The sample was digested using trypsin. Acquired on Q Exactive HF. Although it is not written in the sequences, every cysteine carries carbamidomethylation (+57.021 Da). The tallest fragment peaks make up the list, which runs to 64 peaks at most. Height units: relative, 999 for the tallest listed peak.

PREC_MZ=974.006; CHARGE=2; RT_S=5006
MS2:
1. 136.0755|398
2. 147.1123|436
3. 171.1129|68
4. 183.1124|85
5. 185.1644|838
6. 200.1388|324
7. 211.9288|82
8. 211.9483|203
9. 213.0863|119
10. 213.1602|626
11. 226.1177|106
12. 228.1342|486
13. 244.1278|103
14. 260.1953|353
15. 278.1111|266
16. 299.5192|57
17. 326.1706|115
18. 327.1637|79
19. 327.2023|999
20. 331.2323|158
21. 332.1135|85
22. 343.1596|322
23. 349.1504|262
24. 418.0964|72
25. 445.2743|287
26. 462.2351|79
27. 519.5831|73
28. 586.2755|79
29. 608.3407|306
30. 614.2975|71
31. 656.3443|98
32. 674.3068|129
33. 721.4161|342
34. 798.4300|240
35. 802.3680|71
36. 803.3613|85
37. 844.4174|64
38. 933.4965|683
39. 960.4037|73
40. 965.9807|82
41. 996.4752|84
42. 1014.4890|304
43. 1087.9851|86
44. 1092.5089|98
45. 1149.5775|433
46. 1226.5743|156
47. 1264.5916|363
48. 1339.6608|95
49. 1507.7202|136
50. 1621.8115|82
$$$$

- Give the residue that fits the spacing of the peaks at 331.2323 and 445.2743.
  Measured gap 114.0420 versus residue mass 114.0429: a match to asparagine (N).

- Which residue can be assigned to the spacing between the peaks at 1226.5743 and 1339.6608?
  The gap is 113.0865, which matches leucine or isoleucine (L/I), residue mass 113.0841.

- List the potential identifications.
  VINLDKDSEPDIYNAIK
Estimated confidence: 0.99

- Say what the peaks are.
  136.0755 -> immonium Y, 147.1123 -> y1, 185.1644 -> a2, 200.1388 -> internal IN-CO, 213.0863 -> internal PD, 213.1602 -> b2, 228.1342 -> internal IN, 244.1278 -> internal DK, 260.1953 -> y2, 278.1111 -> internal YN, 326.1706 -> internal PDI, 327.2023 -> b3, 331.2323 -> y3, 343.1596 -> internal NLD, 349.1504 -> internal YNA, 445.2743 -> y4, 462.2351 -> internal IYNA, 608.3407 -> y5, 674.3068 -> internal PDIYNA, 721.4161 -> y6, 798.4300 -> b7, 844.4174 -> b15²⁺, 933.4965 -> y8, 996.4752 -> b9-H2O, 1014.4890 -> b9, 1149.5775 -> y10, 1226.5743 -> b11, 1264.5916 -> y11, 1339.6608 -> b12, 1507.7202 -> y13

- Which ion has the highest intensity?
  The ion at m/z 327.2023 is b3, corresponding to the first 3 residues (VIN), charge 1+.